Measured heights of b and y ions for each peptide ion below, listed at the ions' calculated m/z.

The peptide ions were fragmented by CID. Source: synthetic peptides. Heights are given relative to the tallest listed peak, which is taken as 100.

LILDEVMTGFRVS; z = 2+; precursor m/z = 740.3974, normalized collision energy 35
mz 227.175 intens 2 [b2]
mz 340.259 intens 2 [b3]
mz 361.219 intens 18 [y3]
mz 455.286 intens 4 [b4]
mz 508.288 intens 12 [y4]
mz 565.309 intens 24 [y5]
mz 570.771 intens 4 [y10^2+]
mz 584.329 intens 6 [b5]
mz 627.313 intens 31 [y11^2+]
mz 638.342 intens 100 [b11^2+]
mz 666.357 intens 67 [y6]
mz 683.397 intens 22 [b6]
mz 687.876 intens 78 [b12^2+]
mz 797.397 intens 24 [y7]
mz 814.438 intens 14 [b7]
mz 896.466 intens 8 [y8]
mz 915.486 intens 12 [b8]
mz 972.507 intens 6 [b9]
mz 1025.508 intens 4 [y9]
mz 1119.575 intens 16 [b10]
mz 1140.535 intens 6 [y10]
mz 1253.620 intens 12 [y11]
mz 1275.677 intens 16 [b11]

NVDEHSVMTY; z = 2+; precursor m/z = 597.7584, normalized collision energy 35
mz 182.081 intens 19 [y1]
mz 214.119 intens 9 [b2]
mz 283.129 intens 60 [y2]
mz 329.146 intens 2 [b3]
mz 414.169 intens 28 [y3]
mz 456.698 intens 3 [b8^2+]
mz 458.188 intens 5 [b4]
mz 491.203 intens 2 [y8^2+]
mz 507.221 intens 88 [b9^2+]
mz 513.238 intens 1 [y4]
mz 540.737 intens 3 [y9^2+]
mz 682.279 intens 4 [b6]
mz 737.329 intens 1 [y6]
mz 781.348 intens 46 [b7]
mz 866.371 intens 3 [y7]
mz 912.388 intens 100 [b8]
mz 981.398 intens 49 [y8]
mz 1013.436 intens 59 [b9]

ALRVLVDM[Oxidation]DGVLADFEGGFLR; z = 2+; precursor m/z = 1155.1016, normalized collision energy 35
mz 549.314 intens 15 [y5]
mz 767.477 intens 80 [b7]
mz 825.425 intens 75 [y7]
mz 1011.489 intens 5 [y9]
mz 1029.540 intens 60 [b9]
mz 1124.573 intens 90 [y10]
mz 1280.663 intens 100 [y12]
mz 1484.778 intens 40 [b14]
mz 1542.726 intens 40 [y14]
mz 1760.889 intens 5 [b16]

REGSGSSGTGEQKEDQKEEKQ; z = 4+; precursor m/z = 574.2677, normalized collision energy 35
mz 275.171 intens 3 [y2]
mz 286.151 intens 1 [b2]
mz 331.179 intens 3 [y5^2+]
mz 343.172 intens 1 [b3]
mz 395.209 intens 36 [y6^2+]
mz 404.214 intens 4 [y3]
mz 410.183 intens 3 [b9^2+]
mz 421.197 intens 2 [b13^3+]
mz 430.204 intens 6 [b4]
mz 452.722 intens 7 [y7^2+]
mz 487.226 intens 14 [b5]
mz 502.554 intens 2 [b15^3+]
mz 517.243 intens 2 [y8^2+]
mz 526.253 intens 11 [y13^3+]
mz 533.257 intens 9 [y4]
mz 545.240 intens 8 [b16^3+]
mz 574.258 intens 2 [b6]
mz 581.291 intens 2 [y9^2+]
mz 603.282 intens 2 [y16^3+]
mz 622.289 intens 2 [y17^3+]
mz 631.292 intens 7 [b13^2+]
mz 645.320 intens 6 [y10^2+]
mz 661.290 intens 13 [b7]
mz 670.307 intens 1 [y19^3+]
mz 673.966 intens 8 [b19^3+]
mz 695.813 intens 5 [b14^2+]
mz 709.842 intens 4 [y11^2+]
mz 716.665 intens 100 [b20^3+]
mz 718.311 intens 15 [b8]
mz 738.352 intens 24 [y12^2+]
mz 753.327 intens 82 [b15^2+]
mz 788.876 intens 13 [y13^2+]
mz 789.410 intens 21 [y6]
mz 817.356 intens 27 [b16^2+]
mz 819.359 intens 6 [b9]
mz 860.903 intens 8 [y15^2+]
mz 876.381 intens 2 [b10]
mz 881.404 intens 3 [b17^2+]
mz 904.437 intens 2 [y7]
mz 932.930 intens 2 [y17^2+]
mz 945.925 intens 2 [b18^2+]
mz 1005.423 intens 3 [b11]
mz 1010.446 intens 2 [b19^2+]
mz 1133.482 intens 2 [b12]

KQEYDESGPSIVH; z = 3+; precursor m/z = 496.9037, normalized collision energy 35
mz 156.077 intens 3 [y1]
mz 193.605 intens 2 [b3^2+]
mz 255.145 intens 7 [y2]
mz 276.661 intens 61 [y5^2+]
mz 305.171 intens 30 [y6^2+]
mz 332.650 intens 3 [b5^2+]
mz 348.687 intens 39 [y7^2+]
mz 368.229 intens 7 [y3]
mz 386.203 intens 6 [b3]
mz 397.172 intens 19 [b6^2+]
mz 413.209 intens 7 [y8^2+]
mz 440.688 intens 41 [b7^2+]
mz 455.261 intens 19 [y4]
mz 469.199 intens 48 [b8^2+]
mz 470.722 intens 14 [y9^2+]
mz 517.725 intens 3 [b9^2+]
mz 549.267 intens 5 [b4]
mz 552.314 intens 100 [y5]
mz 561.241 intens 8 [b10^2+]
mz 609.336 intens 42 [y6]
mz 616.775 intens 2 [y11^2+]
mz 617.783 intens 3 [b11^2+]
mz 664.294 intens 15 [b5]
mz 667.317 intens 6 [b12^2+]
mz 680.804 intens 24 [y12^2+]
mz 696.367 intens 24 [y7]
mz 793.336 intens 25 [b6]
mz 880.368 intens 16 [b7]
mz 937.390 intens 18 [b8]

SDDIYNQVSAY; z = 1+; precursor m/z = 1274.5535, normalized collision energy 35
mz 431.177 intens 1 [b4]
mz 567.277 intens 3 [y5]
mz 594.241 intens 3 [b5]
mz 681.320 intens 8 [y6]
mz 708.284 intens 3 [b6]
mz 836.342 intens 18 [b7]
mz 844.384 intens 7 [y7]
mz 935.411 intens 81 [b8]
mz 957.468 intens 1 [y8]
mz 1022.443 intens 23 [b9]
mz 1093.480 intens 100 [b10]

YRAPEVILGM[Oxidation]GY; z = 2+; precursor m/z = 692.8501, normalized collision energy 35
mz 239.103 intens 3 [y2]
mz 320.172 intens 8 [b2]
mz 386.138 intens 8 [y3]
mz 391.209 intens 6 [b3]
mz 443.159 intens 27 [y4]
mz 488.262 intens 1 [b4]
mz 500.285 intens 6 [b9^2+]
mz 556.244 intens 63 [y5]
mz 573.802 intens 33 [b10^2+]
mz 602.313 intens 20 [b11^2+]
mz 611.318 intens 2 [y11^2+]
mz 617.304 intens 16 [b5]
mz 669.328 intens 32 [y6]
mz 716.373 intens 39 [b6]
mz 768.396 intens 9 [y7]
mz 829.457 intens 100 [b7]
mz 942.541 intens 94 [b8]
mz 994.491 intens 9 [y9]
mz 999.562 intens 12 [b9]
mz 1065.529 intens 11 [y10]
mz 1146.598 intens 7 [b10]
mz 1203.619 intens 1 [b11]

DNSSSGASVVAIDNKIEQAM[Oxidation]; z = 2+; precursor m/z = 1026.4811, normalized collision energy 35
mz 365.149 intens 5 [y3]
mz 494.192 intens 5 [y4]
mz 548.195 intens 2 [b6]
mz 607.276 intens 5 [y5]
mz 619.232 intens 4 [b7]
mz 624.319 intens 1 [y11^2+]
mz 673.853 intens 1 [y12^2+]
mz 706.264 intens 3 [b8]
mz 717.369 intens 2 [y13^2+]
mz 735.371 intens 9 [y6]
mz 752.887 intens 3 [y14^2+]
mz 779.889 intens 3 [b16^2+]
mz 781.398 intens 2 [y15^2+]
mz 805.332 intens 8 [b9]
mz 824.914 intens 3 [y16^2+]
mz 844.410 intens 4 [b17^2+]
mz 849.413 intens 25 [y7]
mz 868.430 intens 11 [y17^2+]
mz 904.401 intens 15 [b10]
mz 908.440 intens 14 [b18^2+]
mz 911.946 intens 8 [y18^2+]
mz 943.958 intens 67 [b19^2+]
mz 964.440 intens 100 [y8]
mz 968.968 intens 53 [y19^2+]
mz 975.438 intens 14 [b11]
mz 1077.525 intens 42 [y9]
mz 1088.522 intens 25 [b12]
mz 1148.562 intens 86 [y10]
mz 1203.549 intens 6 [b13]
mz 1247.630 intens 61 [y11]
mz 1317.592 intens 3 [b14]
mz 1346.698 intens 10 [y12]
mz 1433.730 intens 16 [y13]
mz 1445.687 intens 5 [b15]
mz 1504.768 intens 2 [y14]
mz 1558.771 intens 25 [b16]
mz 1561.789 intens 6 [y15]
mz 1687.813 intens 19 [b17]
mz 1815.872 intens 14 [b18]